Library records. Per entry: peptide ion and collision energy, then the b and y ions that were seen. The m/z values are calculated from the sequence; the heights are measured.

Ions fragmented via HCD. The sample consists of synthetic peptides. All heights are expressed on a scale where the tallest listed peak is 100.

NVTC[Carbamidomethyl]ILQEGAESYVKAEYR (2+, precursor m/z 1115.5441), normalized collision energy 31
175.119 20 y1
214.119 55 b2
315.166 19 b3
338.182 61 y2
467.225 25 y3
475.197 52 b4
538.262 53 y4
588.281 51 b5
666.357 50 y5
701.365 40 b6
765.425 23 y6
821.907 10 y14^2+
829.424 12 b7
878.449 4 y15^2+
928.489 22 y7
958.466 34 b8
1008.988 34 y17^2+
1015.521 51 y8
1086.525 8 b10
1144.563 29 y9
1215.600 26 y10
1272.622 100 y11
1401.664 62 y12
1529.723 40 y13
1642.807 27 y14

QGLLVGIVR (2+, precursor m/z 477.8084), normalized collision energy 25
175.119 5 y1
186.087 8 b2
272.184 1 y5^2+
274.187 10 y2
299.171 20 b3
328.726 3 y6^2+
387.271 3 y3
412.255 5 b4
444.293 100 y4
511.324 3 b5
543.361 57 y5
656.445 35 y6
769.529 10 y7
826.551 8 y8

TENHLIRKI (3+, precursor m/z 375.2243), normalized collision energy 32
132.102 3 y1
231.098 8 b2
241.603 1 b4^2+
260.197 9 y2
265.195 1 y4^2+
321.737 3 y5^2+
390.266 50 y6^2+
416.298 36 y3
432.738 3 b7^2+
447.288 21 y7^2+
482.199 4 b4
496.785 7 b8^2+
511.809 16 y8^2+
529.382 100 y4
642.466 91 y5
779.525 15 y6

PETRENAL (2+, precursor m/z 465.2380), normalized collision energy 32
132.102 21 y1
203.139 9 y2
227.103 17 b2
307.151 6 b5^2+
364.172 36 b6^2+
399.691 17 b7^2+
484.251 4 b4
602.326 4 y5
613.294 5 b5
703.373 81 y6
727.337 33 b6
798.374 21 b7
832.416 100 y7

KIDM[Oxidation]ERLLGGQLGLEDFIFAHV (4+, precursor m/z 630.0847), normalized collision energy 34
118.086 3 y1
242.186 2 b2
255.145 58 y2
293.671 1 y5^2+
326.182 24 y3
357.213 4 b3
367.205 2 y6^2+
419.892 3 b11^3+
451.742 1 b7^2+
473.251 54 y4
476.594 2 b13^3+
508.284 5 b8^2+
536.795 6 b9^2+
565.305 13 b10^2+
586.335 33 y5
629.335 100 b11^2+
630.835 14 y11^2+
685.877 19 b12^2+
714.387 91 b13^2+
733.403 18 y6
770.929 16 b14^2+
835.451 7 b15^2+
848.430 28 y7
892.964 26 b16^2+
902.476 2 b7
966.498 6 b17^2+
977.473 14 y8
1015.560 3 b8
1072.582 3 b9
1090.557 2 y9
1147.578 3 y10
1257.662 2 b11

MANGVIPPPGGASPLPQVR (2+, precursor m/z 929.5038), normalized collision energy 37
175.119 3 y1
203.085 3 b2
317.128 3 b3
374.149 11 b4
473.218 3 b5
499.299 6 y4
539.804 10 y11^2+
588.330 42 y12^2+
636.857 8 y13^2+
709.436 12 y6
780.407 3 b8
796.468 5 y7
924.526 4 y9
981.548 5 y10
1078.600 27 y11
1175.653 13 y12
1272.706 100 y13
1385.790 10 y14

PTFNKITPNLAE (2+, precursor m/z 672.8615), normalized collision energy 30
148.060 57 y1
199.108 73 b2
219.098 89 y2
332.182 15 y3
346.176 8 b3
351.203 8 b6^2+
401.727 3 b7^2+
443.256 2 y8^2+
446.225 3 y4
450.253 5 b8^2+
460.219 23 b4
507.274 85 b9^2+
543.277 100 y5
563.816 100 b10^2+
588.314 38 b5
599.335 49 b11^2+
644.325 28 y6
701.398 40 b6
757.409 4 y7
802.446 71 b7
885.504 9 y8
899.499 4 b8
999.547 19 y9
1013.541 32 b9
1126.625 17 b10
1146.615 31 y10
1197.663 4 b11
1247.663 18 y11

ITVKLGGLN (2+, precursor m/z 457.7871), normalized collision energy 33
133.061 100 y1
215.139 62 b2
246.145 9 y2
442.302 23 b4
473.272 26 y5
555.386 6 b5
601.367 54 y6
669.429 37 b7
700.435 83 y7
782.513 9 b8
801.483 79 y8

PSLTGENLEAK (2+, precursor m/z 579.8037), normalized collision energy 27
147.113 16 y1
185.092 55 b2
218.150 29 y2
298.176 24 b3
347.193 8 y3
399.224 18 b4
431.219 1 y8^2+
456.245 1 b5
460.277 4 y4
487.761 4 y9^2+
574.320 11 y5
585.288 4 b6
699.331 4 b7
703.362 7 y6
760.384 65 y7
812.415 6 b8
861.431 100 y8
941.457 11 b9
974.515 67 y9
1012.495 6 b10
1061.547 71 y10

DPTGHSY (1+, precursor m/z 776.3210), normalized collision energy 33
371.156 5 b4
406.172 53 y3
463.194 34 y4
508.215 69 b5
564.241 14 y5
595.247 38 b6
661.294 100 y6

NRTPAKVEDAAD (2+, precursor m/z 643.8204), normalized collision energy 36
134.045 7 y1
205.082 19 y2
271.151 22 b2
276.119 4 y3
334.696 6 b6^2+
372.199 27 b3
384.230 27 b7^2+
391.146 2 y4
448.751 55 b8^2+
458.225 1 y9^2+
469.252 2 b4
506.265 42 b9^2+
520.189 2 y5
540.289 100 b5
541.783 22 b10^2+
577.302 9 b11^2+
586.799 2 y11^2+
619.257 1 y6
668.384 74 b6
747.352 4 y7
767.452 24 b7
896.495 26 b8
915.442 4 y9
1011.522 17 b9
1016.490 2 y10
1082.559 4 b10

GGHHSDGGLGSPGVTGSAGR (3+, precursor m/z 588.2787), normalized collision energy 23
274.643 2 y6^2+
303.178 1 y3
390.210 3 y4
401.214 100 y9^2+
409.681 7 b9^2+
438.191 10 b10^2+
444.730 8 y10^2+
447.231 16 y5
481.707 46 b11^2+
530.234 4 b12^2+
548.279 30 y6
558.745 11 b13^2+
591.227 1 b6
608.279 21 b14^2+
647.347 5 y7
658.803 9 b15^2+
687.313 1 b16^2+
704.369 12 y8
801.421 39 y9
818.354 7 b9
875.375 6 b10
888.453 2 y10
962.407 28 b11
1116.482 1 b13

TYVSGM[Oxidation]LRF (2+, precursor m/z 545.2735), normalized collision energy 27
166.086 3 y1
265.118 96 b2
322.187 2 y2
364.187 14 b3
413.218 13 y7^2+
435.271 2 y3
451.219 4 b4
494.750 3 y8^2+
582.307 2 y4
639.328 21 y5
726.360 91 y6
825.429 100 y7
988.492 2 y8